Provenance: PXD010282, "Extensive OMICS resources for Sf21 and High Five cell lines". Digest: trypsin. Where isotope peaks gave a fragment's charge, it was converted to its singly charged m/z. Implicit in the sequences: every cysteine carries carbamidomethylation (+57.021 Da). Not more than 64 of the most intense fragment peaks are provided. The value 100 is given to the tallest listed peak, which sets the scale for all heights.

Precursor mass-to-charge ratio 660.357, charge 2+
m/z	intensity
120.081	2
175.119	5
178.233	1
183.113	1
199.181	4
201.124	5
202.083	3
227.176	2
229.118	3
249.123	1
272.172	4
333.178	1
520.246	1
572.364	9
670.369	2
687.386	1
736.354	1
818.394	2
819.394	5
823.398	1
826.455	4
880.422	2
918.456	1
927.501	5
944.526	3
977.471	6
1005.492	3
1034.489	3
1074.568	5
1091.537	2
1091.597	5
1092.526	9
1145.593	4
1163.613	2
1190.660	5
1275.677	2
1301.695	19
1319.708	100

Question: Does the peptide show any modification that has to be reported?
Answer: Nope.

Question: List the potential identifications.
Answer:
1. EVFTGVDQLRR [99%]

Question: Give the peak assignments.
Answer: 175.12 (y1); 572.36 (y4); 687.39 (y5); 944.53 (y8); 1091.60 (y9); 1190.66 (y10); 229.12 (b2); 1145.59 (b10); 670.37 (y5-17); 826.46 (y7-17); 927.50 (y8-17); 1074.57 (y9-17); 201.12 (a2); 1319.71 (precursor); 120.08 (immonium F)

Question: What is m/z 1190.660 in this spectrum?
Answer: Identity of m/z 1190.660: y10 - the last 10 residues (VFTGVDQLRR), charge 1+.

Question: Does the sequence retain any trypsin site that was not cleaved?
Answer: 1 missed, following R10.

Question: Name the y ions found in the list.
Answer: y1, y4, y5, y8, y9 and y10.

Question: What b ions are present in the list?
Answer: b2 and b10.